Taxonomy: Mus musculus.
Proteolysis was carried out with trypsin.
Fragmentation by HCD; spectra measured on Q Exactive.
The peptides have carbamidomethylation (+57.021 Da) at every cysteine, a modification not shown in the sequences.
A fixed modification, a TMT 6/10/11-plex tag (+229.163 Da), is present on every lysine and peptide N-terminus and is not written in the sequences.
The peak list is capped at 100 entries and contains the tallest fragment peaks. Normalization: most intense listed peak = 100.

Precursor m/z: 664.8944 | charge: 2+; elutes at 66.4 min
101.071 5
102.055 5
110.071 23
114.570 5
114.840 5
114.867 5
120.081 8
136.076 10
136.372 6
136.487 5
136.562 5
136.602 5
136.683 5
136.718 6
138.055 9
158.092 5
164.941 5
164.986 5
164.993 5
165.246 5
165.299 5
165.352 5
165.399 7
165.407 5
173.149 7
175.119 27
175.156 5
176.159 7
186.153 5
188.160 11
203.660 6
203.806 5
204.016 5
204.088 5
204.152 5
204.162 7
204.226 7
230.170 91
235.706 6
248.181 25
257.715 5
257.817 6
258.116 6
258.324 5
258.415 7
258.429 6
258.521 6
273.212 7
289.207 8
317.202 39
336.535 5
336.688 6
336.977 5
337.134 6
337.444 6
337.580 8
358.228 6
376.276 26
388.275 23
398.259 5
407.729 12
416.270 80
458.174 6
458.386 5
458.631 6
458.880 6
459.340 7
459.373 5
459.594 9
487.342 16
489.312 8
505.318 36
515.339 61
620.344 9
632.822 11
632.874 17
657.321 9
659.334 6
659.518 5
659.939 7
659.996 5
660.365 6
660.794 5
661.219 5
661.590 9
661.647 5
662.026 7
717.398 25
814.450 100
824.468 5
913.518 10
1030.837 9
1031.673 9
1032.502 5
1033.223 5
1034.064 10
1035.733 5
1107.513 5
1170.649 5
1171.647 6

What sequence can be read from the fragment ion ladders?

The precursor has m/z 664.8944 and charge 2+, which gives a neutral mass of 1327.774 Da.

Take water plus a proton (19.018) as the start and read the y series from the C-terminus:
y1 376.276: +357.258 = K(+229.16)
y2 505.318: +129.042 = E
y3 620.344: +115.026 = D
y4 717.398: +97.054 = P
y5 814.450: +97.052 = P
y6 913.518: +99.068 = V
Last y ion to MH+: 415.26 = a gap consistent with S + V, after taking off the terminal +229.16

b-ion ladder, read starting at the N-terminus, from a single proton (1.007):
b1 317.202: +316.195 = S with the terminal +229.16
b2 416.270: +99.068 = V
b3 515.339: +99.069 = V
b? 824.468: +309.129 = an open gap
From the end of the b ladder to the whole peptide (MH+, less water): 486.30 = a gap consistent with E + K(+229.16)

Peptide match SVVPPDEK; calc. mass 1327.775 Da.

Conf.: near certain, 99%
Fragment ions: 102.055 -> E immonium; 230.170 -> intact tag; 289.207 -> a1; 317.202 -> b1; 376.276 -> y1; 388.275 -> a2; 398.259 -> b2-H2O; 407.729 -> y5^2+; 416.270 -> b2; 487.342 -> a3; 505.318 -> y2; 515.339 -> b3; 620.344 -> y3; 717.398 -> y4; 814.450 -> y5; 824.468 -> b6; 913.518 -> y6